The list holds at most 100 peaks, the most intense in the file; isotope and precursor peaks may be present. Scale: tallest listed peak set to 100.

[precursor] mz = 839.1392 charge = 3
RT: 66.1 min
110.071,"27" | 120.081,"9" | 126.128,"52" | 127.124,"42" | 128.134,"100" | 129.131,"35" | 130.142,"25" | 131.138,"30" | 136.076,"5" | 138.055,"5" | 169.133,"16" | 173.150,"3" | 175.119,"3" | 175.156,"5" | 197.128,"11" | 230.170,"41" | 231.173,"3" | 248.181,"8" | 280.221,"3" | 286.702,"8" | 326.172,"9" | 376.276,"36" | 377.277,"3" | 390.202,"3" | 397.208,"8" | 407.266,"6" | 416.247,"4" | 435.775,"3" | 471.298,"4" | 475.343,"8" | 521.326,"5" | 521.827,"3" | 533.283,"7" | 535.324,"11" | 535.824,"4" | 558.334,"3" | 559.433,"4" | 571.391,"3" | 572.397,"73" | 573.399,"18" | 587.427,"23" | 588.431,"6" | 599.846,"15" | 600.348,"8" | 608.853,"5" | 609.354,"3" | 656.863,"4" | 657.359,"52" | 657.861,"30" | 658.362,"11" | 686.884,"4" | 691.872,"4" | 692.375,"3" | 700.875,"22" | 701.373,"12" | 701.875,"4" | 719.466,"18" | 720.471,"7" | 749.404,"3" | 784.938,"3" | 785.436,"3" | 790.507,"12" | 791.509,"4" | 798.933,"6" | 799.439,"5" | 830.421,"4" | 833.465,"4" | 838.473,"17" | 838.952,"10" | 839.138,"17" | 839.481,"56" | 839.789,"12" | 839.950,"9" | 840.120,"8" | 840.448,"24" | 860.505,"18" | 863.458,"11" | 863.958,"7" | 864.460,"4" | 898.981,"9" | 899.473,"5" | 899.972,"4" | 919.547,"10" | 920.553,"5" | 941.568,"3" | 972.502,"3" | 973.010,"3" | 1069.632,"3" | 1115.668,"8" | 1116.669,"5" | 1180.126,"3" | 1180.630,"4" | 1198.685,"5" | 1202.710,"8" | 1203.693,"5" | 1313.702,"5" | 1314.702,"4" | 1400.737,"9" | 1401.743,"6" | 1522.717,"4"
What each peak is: y1+ +K(+229.16) at 376.28, y2+ +V at 475.34, y3+ +P at 572.40, y3++ at 286.70, y4+ +F at 719.47, y5+ +A at 790.51, y6+ +E at 919.55, y8+ +PV at 1115.67, y8++ at 558.33, y9+ +S at 1202.71, b1+ +(+229.16)-K(+229.16) at 587.43, b3++ +PE at 407.27, b4++ +G at 435.78, b5++ +A at 471.30, b6+ +Q at 1069.63, b6++ at 535.32, b7+ +E at 1198.69, b7++ at 599.85, b8+ +N(+0.98) at 1313.70, b8++ at 657.36, b9+ +S at 1400.74, b9++ at 700.88, b10++ +P at 749.40, b11++ +V at 798.93, b12++ +E at 863.46, b13++ +A at 898.98, b14++ +F at 972.50, b9-H2O++ at 691.87, a1+ at 559.43, parent-NH3+++ at 833.47, parent+++ at 839.14, PV-CO internal at 169.13, PV internal at 197.13, PVE internal at 326.17, PVEA internal at 397.21, imm(F) at 120.08, whole tag at 230.17, tag reporter at 126.13, tag reporter at 127.12, tag reporter at 128.13, tag reporter at 129.13, tag reporter at 130.14, tag reporter at 131.14, whole tag iso1 at 231.17, y1+ iso1 at 377.28, b6++ iso1 at 535.82, y3+ iso1 at 573.40, b1+ iso1 at 588.43, b7++ iso1 at 600.35, b8++ iso1 at 657.86, b8++ iso2 at 658.36, b9-H2O++ iso1 at 692.38, b9++ iso1 at 701.37, b9++ iso2 at 701.88, y4+ iso1 at 720.47, y5+ iso1 at 791.51, b11++ iso1 at 799.44, b12++ iso1 at 863.96, b12++ iso2 at 864.46, y6+ iso1 at 920.55, b14++ iso1 at 973.01, y8+ iso1 at 1116.67, b8+ iso1 at 1314.70, b9+ iso1 at 1401.74
Proposed peptide: (+229.16)-K(+229.16)PEGAQEN(+0.98)SPVEAFPVK(+229.16) (99%)
Chemical formula: C105[13C]12H186N23[15N]3O34
Calculated monoisotopic mass: 2514.3938 Da
Mass error: +0.8 ppm
Intensity explained: 76%
Order not fixed by the main ion series: P2-E3

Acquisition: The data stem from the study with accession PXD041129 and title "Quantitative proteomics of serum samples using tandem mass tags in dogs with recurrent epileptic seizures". In terms of species, the sample is from Canis lupus. Serum proteins reduced, alkylated, acetone precipitated, trypsin digested, TMT six-plex labeled, combined with internal standard pool; nanoLC C18 120 min gradient, Q Exactive Plus DDA Top8. Experimental condition: material: serum. Proteins were subjected to digestion with trypsin.